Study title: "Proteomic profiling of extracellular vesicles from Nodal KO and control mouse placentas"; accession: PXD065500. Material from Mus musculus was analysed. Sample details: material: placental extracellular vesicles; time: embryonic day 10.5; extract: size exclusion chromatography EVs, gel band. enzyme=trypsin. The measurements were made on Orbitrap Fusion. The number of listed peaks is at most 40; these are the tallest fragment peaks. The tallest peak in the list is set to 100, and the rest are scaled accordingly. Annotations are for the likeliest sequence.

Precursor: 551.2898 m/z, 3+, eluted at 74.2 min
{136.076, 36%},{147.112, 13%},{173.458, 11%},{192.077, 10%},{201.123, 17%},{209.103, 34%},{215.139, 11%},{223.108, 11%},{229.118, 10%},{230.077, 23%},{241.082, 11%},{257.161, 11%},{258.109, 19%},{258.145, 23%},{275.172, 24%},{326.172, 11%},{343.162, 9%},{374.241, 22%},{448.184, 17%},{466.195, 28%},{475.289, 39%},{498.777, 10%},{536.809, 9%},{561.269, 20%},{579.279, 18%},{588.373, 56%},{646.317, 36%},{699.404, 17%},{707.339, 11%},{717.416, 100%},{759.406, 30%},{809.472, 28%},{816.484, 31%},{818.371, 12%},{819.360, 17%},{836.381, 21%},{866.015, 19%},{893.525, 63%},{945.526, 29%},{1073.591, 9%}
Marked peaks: 136.08 -> Y immonium; 147.11 -> y(1); 201.12 -> internal-TV; 215.14 -> internal-TL; 223.11 -> a(2); 229.12 -> internal-EV; 257.16 -> y(2)-H2O; 258.11 -> internal-QE; 258.15 -> y(2)-NH3; 275.17 -> y(2); 374.24 -> y(3); 448.18 -> b(4)-H2O; 466.20 -> b(4); 475.29 -> y(4); 561.27 -> b(5)-H2O; 579.28 -> b(5); 588.37 -> y(5); 699.40 -> y(6)-H2O; 707.34 -> b(6); 717.42 -> y(6); 816.48 -> y(7); 818.37 -> b(7)-H2O; 819.36 -> b(7)-NH3; 836.38 -> b(7); 945.53 -> y(8); 1073.59 -> y(9)
Rank 1: YSNTLQEVELTVQK (confidence 99%)
Molecular formula: C72H118N18O26 | Monoisotopic mass: 1650.8465 Da | Matched intensity: 67% | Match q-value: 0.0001 | Protein's organism: Mus musculus | Order not fixed by the main ion series: Y1-T4